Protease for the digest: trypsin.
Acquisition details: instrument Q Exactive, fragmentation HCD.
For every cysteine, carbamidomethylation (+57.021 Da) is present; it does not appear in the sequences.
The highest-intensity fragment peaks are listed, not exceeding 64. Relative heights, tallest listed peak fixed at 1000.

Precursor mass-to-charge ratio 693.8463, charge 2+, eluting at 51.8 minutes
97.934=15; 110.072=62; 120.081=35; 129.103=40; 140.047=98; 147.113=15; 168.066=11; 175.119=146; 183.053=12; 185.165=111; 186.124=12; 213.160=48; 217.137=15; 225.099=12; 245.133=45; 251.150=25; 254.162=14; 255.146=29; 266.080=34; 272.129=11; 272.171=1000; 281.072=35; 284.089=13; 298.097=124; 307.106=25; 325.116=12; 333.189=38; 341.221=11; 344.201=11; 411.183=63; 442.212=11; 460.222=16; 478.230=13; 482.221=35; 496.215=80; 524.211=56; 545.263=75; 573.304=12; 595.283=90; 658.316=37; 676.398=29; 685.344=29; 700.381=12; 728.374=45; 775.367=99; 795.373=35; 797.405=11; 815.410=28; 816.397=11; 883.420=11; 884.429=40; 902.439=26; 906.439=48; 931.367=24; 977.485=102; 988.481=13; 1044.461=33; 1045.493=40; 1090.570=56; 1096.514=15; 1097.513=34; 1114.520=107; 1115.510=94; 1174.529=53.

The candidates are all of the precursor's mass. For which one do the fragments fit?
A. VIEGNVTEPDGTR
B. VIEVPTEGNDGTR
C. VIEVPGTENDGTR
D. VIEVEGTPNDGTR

A: VIEGNVTEPDGTR.

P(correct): 0.99
Fragment annotation: 175.119 -> y1, 185.165 -> a2, 775.367 -> y7, 545.263 -> y5, 1174.529 -> y11, 213.160 -> b2, 1045.493 -> y10, 333.189 -> y3, 685.344 -> prec-NH3++, 988.481 -> y9